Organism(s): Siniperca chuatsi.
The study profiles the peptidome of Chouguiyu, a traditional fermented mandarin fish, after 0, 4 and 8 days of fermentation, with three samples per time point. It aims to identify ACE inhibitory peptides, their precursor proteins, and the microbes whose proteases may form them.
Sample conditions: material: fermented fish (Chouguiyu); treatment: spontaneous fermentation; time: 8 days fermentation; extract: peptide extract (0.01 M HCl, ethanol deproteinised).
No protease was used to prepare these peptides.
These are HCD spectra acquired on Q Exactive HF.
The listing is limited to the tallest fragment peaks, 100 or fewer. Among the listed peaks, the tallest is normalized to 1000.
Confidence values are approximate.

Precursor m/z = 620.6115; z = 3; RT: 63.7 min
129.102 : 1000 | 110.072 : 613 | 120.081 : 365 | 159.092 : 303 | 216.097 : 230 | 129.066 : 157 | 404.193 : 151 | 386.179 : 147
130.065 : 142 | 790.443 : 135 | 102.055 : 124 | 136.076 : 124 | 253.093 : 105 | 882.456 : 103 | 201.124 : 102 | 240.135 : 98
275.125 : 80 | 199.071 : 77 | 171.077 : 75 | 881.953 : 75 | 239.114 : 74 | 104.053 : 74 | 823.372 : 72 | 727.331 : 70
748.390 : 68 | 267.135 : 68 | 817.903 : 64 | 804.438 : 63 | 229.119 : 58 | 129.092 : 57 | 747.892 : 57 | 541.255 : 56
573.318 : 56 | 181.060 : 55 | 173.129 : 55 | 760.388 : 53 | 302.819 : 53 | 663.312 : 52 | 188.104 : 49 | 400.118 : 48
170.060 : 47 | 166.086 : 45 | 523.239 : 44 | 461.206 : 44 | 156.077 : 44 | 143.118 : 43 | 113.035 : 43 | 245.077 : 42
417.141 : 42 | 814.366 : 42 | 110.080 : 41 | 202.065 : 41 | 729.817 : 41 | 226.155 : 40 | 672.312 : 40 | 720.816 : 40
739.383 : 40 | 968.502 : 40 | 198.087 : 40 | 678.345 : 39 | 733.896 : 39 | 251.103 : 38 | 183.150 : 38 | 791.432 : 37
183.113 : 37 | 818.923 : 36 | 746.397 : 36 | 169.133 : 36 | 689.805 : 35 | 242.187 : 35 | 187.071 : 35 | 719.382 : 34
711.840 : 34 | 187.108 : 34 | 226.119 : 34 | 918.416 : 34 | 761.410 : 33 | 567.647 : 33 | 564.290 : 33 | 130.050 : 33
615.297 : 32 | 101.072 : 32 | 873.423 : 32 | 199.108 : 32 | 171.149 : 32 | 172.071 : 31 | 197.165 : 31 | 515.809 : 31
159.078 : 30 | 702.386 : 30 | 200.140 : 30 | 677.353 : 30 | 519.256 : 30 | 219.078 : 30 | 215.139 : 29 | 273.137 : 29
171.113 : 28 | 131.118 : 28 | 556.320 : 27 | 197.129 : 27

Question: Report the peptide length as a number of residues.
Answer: Residue count: 14.

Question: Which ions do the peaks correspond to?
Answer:
y(1) +F 166.086
y(2) +T 267.135
y(3) +H 404.193
y(4) +H 541.255
y(5) +W 727.331
y(7) +KI 968.502
y(10)^2 +DME 672.312
b(2) +TN 216.097
y(3)-H2O 386.179
y(4)-H2O 523.239
y(10)-H2O^2 663.312
y(11)-H2O^2 720.816
b(2)-H2O 198.087
b(2)-NH3 199.071
a(2) 188.104
WDD internal 417.141
WHH internal 461.206
immonium E 102.055
immonium M 104.053
immonium H 110.072
immonium F 120.081
immonium W 159.092

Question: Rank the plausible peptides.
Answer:
- TNWDDMEKIWHHTF [very strong, 99%]

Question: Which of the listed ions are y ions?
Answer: y1, y2, y3, y4, y5, y7 and y10.

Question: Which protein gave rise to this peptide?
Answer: Skeletal muscle alpha-actin (Q6TKP3), residues 79 to 92 (not unique: other genes encoding it, 1).